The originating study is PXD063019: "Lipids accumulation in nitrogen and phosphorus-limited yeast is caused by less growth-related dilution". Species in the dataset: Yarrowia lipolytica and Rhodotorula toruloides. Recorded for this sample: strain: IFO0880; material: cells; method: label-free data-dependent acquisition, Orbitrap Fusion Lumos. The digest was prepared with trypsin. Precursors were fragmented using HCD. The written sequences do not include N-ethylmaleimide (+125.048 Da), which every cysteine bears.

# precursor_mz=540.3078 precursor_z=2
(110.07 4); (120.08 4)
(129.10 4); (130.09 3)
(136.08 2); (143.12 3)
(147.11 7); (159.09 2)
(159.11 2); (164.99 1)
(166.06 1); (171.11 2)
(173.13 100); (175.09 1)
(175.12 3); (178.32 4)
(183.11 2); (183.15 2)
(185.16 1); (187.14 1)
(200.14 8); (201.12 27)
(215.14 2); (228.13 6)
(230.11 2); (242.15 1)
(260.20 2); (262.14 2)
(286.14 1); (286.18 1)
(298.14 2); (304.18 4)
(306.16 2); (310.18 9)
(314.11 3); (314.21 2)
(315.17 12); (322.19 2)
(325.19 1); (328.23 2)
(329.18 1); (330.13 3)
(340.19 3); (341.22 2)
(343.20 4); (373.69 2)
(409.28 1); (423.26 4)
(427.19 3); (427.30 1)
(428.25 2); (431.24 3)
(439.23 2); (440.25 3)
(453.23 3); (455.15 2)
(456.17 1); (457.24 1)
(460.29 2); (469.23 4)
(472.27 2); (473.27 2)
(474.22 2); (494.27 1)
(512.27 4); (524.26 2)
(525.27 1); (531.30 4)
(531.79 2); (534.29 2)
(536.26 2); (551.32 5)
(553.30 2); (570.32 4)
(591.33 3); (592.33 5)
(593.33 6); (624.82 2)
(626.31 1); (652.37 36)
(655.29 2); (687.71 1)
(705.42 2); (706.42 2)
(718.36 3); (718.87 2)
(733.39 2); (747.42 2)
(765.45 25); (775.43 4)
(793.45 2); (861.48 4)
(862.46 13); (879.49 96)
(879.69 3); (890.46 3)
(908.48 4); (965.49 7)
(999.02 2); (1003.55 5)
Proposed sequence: SLNLTQLYK, 99%
Mods: none | Error: -1.1 ppm | Matched intensity: 71% | Precursor neutral mass: 1078.601 Da | Termini: one end was not made by the enzyme | Residues whose order the peaks leave open: S1-L2
Annotated peaks:
  147.11 y1
  310.18 y2
  423.26 y3
  551.32 y4
  652.37 y5
  765.45 y6
  879.49 y7
  440.25 y7^2+
  201.12 b2
  315.17 b3
  428.25 b4
  129.10 y1-18
  130.09 y1-17
  534.29 y4-17
  861.48 y7-18
  862.46 y7-17
  431.24 y7-18^2+
  183.11 b2-18
  298.14 b3-17
  512.27 b5-17
  173.13 a2
  531.30 precursor-18^2+
  531.79 precursor-17^2+
  187.14 int LT-28
  200.14 int LN-28
  215.14 int LT
  228.13 int LN
  230.11 int TQ
  242.15 int QL
  329.18 int NLT
  341.22 int LNL
  343.20 int LTQ
  457.24 int NLTQ
  136.08 imm. Y